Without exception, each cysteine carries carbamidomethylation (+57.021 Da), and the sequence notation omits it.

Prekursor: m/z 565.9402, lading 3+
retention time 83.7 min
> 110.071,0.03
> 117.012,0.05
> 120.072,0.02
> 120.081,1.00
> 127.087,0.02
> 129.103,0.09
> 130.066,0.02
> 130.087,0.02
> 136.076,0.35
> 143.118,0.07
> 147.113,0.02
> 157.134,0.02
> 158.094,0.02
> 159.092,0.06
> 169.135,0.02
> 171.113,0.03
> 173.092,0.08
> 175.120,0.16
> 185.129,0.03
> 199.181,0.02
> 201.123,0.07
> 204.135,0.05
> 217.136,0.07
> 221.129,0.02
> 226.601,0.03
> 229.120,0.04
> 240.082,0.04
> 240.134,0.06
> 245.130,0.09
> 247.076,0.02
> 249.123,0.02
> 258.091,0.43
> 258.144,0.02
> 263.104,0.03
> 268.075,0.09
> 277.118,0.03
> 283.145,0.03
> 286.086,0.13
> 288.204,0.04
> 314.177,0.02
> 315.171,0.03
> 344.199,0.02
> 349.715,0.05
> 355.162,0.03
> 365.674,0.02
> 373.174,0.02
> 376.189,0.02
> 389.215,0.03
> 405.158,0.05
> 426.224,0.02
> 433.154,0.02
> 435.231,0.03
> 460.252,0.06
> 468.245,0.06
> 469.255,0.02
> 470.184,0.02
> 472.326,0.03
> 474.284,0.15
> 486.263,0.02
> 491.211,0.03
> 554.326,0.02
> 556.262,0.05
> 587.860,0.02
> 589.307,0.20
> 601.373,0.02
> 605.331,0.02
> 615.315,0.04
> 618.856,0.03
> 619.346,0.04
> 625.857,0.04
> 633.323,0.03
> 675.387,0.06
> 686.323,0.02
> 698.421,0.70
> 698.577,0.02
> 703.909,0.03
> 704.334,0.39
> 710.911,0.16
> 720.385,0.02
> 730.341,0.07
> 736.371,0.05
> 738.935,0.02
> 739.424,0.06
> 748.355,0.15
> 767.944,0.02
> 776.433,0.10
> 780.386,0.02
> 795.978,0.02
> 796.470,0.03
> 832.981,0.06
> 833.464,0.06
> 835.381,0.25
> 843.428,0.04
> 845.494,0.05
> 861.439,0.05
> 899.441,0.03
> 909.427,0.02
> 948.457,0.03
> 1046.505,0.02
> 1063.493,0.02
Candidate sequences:
- EKDLFDIMDDWLR | almost certain, 99%
Mods: none
Chemical formula: C76H114N18O24S
Calculated monoisotopic mass: 1694.7974 Da
Bond coverage: 11 of 12
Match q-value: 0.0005
Source protein: Photosystem II D2 protein (psbD, P56761)
Protein's organism: Arabidopsis thaliana
Precursor neutral mass: 1694.799 Da
Marked peaks:
175.120 y1
288.204 y2
474.284 y3
589.307 y4
704.334 y5
835.381 y6
948.457 y7
1063.493 y8
258.144 b2
373.174 b3
486.263 b4
633.323 b5
748.355 b6
861.439 b7
158.094 y1-NH3
686.323 y5-H2O
240.134 b2-H2O
355.162 b3-H2O
468.245 b4-H2O
615.315 b5-H2O
730.341 b6-H2O
365.674 b6-H2O^2
843.428 b7-H2O
605.331 a5
201.123 int(DL-CO)
229.120 int(DL)
247.076 int(MD)
263.104 int(FD)
376.189 int(DLF)
120.081 imm. F
159.092 imm. W

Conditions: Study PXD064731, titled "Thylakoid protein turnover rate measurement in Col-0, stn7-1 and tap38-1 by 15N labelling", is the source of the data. Taxonomy: Arabidopsis thaliana. Experimental condition: strain: Col-0; genotype: wild type; treatment: 15N metabolic labelling. Proteolysis was carried out with trypsin. The measurements used Orbitrap Exploris 240 as the mass spectrometer and HCD for fragmentation.